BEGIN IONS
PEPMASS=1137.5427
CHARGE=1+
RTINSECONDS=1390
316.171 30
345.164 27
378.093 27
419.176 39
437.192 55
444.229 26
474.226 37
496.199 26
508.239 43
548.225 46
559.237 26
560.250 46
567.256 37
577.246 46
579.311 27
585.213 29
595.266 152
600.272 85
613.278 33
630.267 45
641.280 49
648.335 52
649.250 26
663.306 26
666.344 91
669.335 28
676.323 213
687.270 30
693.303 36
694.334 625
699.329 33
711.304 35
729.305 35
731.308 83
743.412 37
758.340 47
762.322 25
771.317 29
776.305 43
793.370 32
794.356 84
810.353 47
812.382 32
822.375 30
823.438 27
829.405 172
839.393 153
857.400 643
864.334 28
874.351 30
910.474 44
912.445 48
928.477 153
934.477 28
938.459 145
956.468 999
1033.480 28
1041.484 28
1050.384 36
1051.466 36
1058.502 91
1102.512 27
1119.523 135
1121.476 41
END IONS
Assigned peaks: y6 (793.37); b4 (508.24); b5 +S (595.27); b6 +V (694.33); b7 +Y (857.40); b8 +V (956.47); b5-H2O (577.25); b6-H2O (676.32); b7-H2O (839.39); b8-H2O (938.46); a6 (666.34); a7 (829.41); a8 (928.48); precursor-H2O (1119.52)
Interpretation: KESYSVYVY
Match confidence: 0.99
Not ruled out: nothing close
Mods: none
Molecular formula: C54H76N10O17
Calculated monoisotopic mass: 1136.5390 Da
Precursor mass error: -3.1 ppm
Backbone bonds with an ion: 6 of 8
Neutral mass: 1136.535 Da

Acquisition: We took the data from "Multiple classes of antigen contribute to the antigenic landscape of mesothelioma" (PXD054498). The sample material stems from Homo sapiens. Conditions of this sample: material: pleural effusion cells; clinical group: epithelioid malignant pleural mesothelioma; extract: HLA class I peptides (W6/32 immunoprecipitation). Prep note: protease digestion skipped. The instrument in this experiment was Bruker Daltonics timsTOF series.